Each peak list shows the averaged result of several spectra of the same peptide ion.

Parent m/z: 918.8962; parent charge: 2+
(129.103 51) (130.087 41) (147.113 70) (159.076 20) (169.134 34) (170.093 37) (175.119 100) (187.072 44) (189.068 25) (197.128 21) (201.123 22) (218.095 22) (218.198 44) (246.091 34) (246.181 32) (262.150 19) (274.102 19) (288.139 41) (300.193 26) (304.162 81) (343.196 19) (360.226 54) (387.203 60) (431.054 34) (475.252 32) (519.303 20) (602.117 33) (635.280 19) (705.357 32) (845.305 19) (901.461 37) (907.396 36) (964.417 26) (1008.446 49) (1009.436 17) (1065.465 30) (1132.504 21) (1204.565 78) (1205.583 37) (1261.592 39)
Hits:
1) GM(cam)GESNPVTGNTC(cam)DNVK 0.50
2) GMGE(cam)SNPVTGNTC(cam)DNVK 0.45
Source protein: Outer membrane protein A (ompA, P0A910)
Taxon: Escherichia coli
Peak identities for the first candidate:
129.103: y1-H2O
130.087: y1-NH3
147.113: y1
218.095: a2
246.091: b2
246.181: y2
274.102: int GES
343.196: y3-NH3
360.226: y3
475.252: y4
635.280: y5
907.396: y8
1008.446: y9
1009.436: y9 iso1
1204.565: y11
1205.583: y11 iso1

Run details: Species: Escherichia coli. Frag. method: HCD.